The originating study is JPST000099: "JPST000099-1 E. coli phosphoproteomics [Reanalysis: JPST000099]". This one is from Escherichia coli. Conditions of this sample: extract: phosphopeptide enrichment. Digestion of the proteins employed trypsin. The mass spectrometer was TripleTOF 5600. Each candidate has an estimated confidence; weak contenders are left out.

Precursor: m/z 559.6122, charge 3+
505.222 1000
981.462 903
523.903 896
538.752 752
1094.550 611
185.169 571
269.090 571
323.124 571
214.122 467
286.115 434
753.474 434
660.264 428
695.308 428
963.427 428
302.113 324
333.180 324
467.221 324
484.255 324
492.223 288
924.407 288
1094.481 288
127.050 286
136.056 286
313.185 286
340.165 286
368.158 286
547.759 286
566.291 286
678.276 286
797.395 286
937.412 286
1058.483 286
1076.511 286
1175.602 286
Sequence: GNNVVVLGTQW(kyn)GDEGK
Probability correct: 40%
Alternatives: none
Precursor neutral mass: 1675.815 Da
Explained peaks: {"333.180": "y3 +EGK", "505.222": "y5 +GD", "695.308": "y6 +W(kyn)", "924.407": "y8 +TQ", "547.759": "y10 2+ +LG", "286.115": "b3 +GNN", "484.255": "b5 +VV", "678.276": "y6-NH3", "963.427": "y9-H2O", "1076.511": "y10-H2O", "538.752": "y10-H2O 2+", "269.090": "b3-NH3", "368.158": "b4-NH3", "467.221": "b5-NH3", "566.291": "b6-NH3", "313.185": "internal-NVV"}